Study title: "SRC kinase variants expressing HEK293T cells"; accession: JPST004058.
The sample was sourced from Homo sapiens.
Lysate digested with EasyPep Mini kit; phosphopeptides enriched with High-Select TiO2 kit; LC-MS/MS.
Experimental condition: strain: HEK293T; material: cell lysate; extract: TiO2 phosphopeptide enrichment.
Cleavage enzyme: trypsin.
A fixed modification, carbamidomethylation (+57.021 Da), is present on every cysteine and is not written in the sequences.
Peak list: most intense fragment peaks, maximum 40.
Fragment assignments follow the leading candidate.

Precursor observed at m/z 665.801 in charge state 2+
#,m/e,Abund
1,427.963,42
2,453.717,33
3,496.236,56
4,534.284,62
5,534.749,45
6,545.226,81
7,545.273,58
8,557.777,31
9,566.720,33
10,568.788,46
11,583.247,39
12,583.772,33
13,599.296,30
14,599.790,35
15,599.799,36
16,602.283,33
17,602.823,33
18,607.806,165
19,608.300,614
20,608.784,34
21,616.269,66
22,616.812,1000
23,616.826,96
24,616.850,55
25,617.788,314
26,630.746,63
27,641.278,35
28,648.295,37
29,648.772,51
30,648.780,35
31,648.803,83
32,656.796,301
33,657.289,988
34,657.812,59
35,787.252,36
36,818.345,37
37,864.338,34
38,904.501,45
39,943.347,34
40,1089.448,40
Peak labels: 1089.448 is y9 | 545.226 is y9++ | 943.347 is b8 | 496.236 is y9-H3PO4++ | 616.812 is p-H3PO4++ | 656.796 is p-H2O++ | 657.289 is p-NH3++
Leading candidate: QISFNGS[Phospho]EGRR (toss-up) / QIS[Phospho]FNGSEGRR (long shot)
Precursor neutral mass: 1329.587 Da